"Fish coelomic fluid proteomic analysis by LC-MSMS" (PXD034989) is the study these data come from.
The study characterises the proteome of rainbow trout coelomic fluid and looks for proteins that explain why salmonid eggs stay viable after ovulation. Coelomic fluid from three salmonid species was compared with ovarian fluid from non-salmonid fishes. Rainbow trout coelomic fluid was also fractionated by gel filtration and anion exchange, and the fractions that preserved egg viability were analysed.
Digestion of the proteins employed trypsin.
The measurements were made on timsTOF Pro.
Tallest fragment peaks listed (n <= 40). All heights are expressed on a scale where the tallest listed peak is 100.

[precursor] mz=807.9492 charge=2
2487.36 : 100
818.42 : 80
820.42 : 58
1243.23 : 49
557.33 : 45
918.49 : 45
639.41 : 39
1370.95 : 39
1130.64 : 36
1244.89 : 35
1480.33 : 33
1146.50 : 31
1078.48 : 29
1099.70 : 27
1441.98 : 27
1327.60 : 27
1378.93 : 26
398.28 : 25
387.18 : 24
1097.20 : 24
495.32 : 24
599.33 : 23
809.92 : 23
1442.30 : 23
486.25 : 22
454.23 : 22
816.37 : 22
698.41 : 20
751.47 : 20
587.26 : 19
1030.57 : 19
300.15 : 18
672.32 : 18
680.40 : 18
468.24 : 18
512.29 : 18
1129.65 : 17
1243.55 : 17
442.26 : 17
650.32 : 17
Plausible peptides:
- VGTLDVLVGLSDDLAK 90%
Formula: C71H123N17O25
Calculated monoisotopic mass: 1613.8876 Da
Precursor error: -2.3 ppm
Cleavages seen: 4 of 15
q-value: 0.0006
Neutral mass: 1613.884 Da
Fragment matches:
ion	m/z
b5-H2O	468.24
b5	486.25
b7-H2O	680.40
b7	698.41
y8	818.42
y10	1030.57
y11	1129.65